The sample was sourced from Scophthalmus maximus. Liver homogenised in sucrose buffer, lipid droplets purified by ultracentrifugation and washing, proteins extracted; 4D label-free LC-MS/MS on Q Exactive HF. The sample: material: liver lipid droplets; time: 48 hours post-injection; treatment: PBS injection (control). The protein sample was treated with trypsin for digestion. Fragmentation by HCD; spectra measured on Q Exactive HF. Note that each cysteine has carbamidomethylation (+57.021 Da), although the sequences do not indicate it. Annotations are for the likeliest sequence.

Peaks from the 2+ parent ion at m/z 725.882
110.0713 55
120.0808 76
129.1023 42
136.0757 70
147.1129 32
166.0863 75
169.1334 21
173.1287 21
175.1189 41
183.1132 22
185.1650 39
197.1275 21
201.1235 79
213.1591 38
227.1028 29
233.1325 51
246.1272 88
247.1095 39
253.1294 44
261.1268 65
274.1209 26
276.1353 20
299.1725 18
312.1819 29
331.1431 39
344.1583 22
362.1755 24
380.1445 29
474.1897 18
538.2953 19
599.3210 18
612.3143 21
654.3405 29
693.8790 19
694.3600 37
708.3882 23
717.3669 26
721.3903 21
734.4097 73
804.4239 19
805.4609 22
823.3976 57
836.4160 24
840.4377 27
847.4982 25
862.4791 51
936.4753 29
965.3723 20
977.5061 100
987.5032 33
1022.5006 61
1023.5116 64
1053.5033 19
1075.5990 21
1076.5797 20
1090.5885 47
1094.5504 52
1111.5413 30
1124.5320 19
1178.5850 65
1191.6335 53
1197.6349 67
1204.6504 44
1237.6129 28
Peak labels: 147.1129 -> y1, 538.2953 -> y4, 734.4097 -> y6, 847.4982 -> y7, 1075.5990 -> y9, 1204.6504 -> y10, 247.1095 -> b2, 129.1023 -> y1-H2O, 183.1132 -> b2-CH4SO, 693.8790 -> prec-CH4SO 2+, 717.3669 -> prec-NH3 2+, 136.0757 -> Y immonium
Best candidate: VM[+15.9949]EDLLPVYIDK
Estimated confidence: 90%
Also possible: none in contention
PTMs: oxidation on M2 | Chemical formula: C66H107N13O21S | Calculated mass: 1449.7425 Da | Cleavages seen: 6 of 11
Another precursor seems to contribute: CIGVWDLCVTTK/2 at m/z 726.35, with 274.1209 -> b2, 331.1431 -> b3, 721.3903 -> y6, 836.4160 -> y7, 1022.5006 -> y8, 1178.5850 -> y10